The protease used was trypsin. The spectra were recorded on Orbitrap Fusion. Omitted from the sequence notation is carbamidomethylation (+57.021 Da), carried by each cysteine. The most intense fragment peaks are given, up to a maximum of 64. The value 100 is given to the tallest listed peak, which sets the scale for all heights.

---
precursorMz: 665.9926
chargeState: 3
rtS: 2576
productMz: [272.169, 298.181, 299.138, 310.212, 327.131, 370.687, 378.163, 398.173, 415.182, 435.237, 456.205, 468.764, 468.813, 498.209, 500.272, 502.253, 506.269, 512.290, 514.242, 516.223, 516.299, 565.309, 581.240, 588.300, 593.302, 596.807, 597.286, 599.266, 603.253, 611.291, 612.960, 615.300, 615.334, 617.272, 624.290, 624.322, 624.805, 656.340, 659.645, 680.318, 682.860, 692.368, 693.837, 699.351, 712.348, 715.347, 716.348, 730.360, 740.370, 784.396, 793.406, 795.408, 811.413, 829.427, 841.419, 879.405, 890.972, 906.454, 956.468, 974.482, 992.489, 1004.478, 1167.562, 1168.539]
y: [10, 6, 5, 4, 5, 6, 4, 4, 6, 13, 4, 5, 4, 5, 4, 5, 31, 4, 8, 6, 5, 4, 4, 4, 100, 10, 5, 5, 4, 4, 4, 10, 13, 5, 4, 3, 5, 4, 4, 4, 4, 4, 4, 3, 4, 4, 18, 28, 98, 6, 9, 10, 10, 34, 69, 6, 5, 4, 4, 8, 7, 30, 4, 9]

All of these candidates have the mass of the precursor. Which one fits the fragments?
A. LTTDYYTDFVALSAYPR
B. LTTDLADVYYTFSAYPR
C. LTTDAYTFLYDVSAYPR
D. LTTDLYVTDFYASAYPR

B: LTTDLADVYYTFSAYPR. Matches among the b and y ions: 5 for A, 12 for B, 6 for C and 5 for D.

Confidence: firm, 99%
Assigned peaks: 272.169 is y2+; 299.138 is internal YY-CO; 327.131 is internal YY; 370.687 is y6++; 378.163 is internal DVY; 415.182 is internal DLAD; 435.237 is y3+; 506.269 is y4+; 593.302 is y5+; 615.334 is b6+; 624.805 is y10-H2O++; 712.348 is b7-H2O+; 730.360 is b7+; 740.370 is y6+; 811.413 is b8-H2O+; 829.427 is b8+; 841.419 is y7+; 974.482 is b9-H2O+; 992.489 is b9+; 1004.478 is y8+